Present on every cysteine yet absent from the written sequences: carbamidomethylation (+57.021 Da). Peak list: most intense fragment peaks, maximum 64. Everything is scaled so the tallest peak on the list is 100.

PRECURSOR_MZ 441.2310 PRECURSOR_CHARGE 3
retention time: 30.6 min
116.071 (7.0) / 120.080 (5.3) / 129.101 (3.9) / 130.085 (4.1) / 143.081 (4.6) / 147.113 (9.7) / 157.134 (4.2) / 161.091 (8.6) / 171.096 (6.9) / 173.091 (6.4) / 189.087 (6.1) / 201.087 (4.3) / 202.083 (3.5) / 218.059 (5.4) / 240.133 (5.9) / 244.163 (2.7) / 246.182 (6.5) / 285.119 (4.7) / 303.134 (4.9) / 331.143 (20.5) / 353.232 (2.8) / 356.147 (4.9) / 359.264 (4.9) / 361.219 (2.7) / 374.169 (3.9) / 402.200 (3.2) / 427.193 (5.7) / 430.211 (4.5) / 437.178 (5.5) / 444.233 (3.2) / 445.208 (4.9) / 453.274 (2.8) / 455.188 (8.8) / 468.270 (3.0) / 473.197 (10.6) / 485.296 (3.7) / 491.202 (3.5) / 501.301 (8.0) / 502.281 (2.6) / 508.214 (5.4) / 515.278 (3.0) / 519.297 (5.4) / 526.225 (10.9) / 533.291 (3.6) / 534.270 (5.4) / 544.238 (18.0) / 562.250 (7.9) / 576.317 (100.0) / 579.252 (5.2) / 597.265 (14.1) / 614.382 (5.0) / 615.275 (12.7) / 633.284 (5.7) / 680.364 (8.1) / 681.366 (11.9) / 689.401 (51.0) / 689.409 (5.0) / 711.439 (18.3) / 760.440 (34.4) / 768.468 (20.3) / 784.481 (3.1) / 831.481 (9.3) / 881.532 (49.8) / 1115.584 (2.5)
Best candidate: STSGGTAALGCLVK
Probability: 99%
Runners-up: none in contention
PTMs: only the fixed ones
Elemental formula: C54H96N16O20S
Calculated monoisotopic mass: 1320.6708 Da
Share of listed intensity explained: 55%
Bond coverage: 9 of 13
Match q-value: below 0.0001
Precursor neutral mass: 1320.671 Da
Residues whose order the peaks leave open: S1-T2, S3-T6
Peaks accounted for: y5 = 576.317, y6 = 689.401, y7 = 760.440, LGC internal = 331.143, b7-18 = 544.238, b8-18 = 615.275, b6-18 = 473.197, y1 = 147.113, y8 = 831.481, a2 = 161.091, b7 = 562.250, y2 = 246.182, TA internal = 173.091, b2 = 189.087, b8 = 633.284, GC internal = 218.059, y4 = 519.297, y3 = 359.264, AA internal = 143.081, GCLV internal = 430.211, y1-17 = 130.085, y1-18 = 129.101, SGG internal = 202.083, y11-17(2+) = 515.278, y12-18 = 1115.584

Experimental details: Species listed for the study: Homo sapiens and Trypanosoma cruzi cruzi. enzyme=trypsin. The instrument was TripleTOF 6600.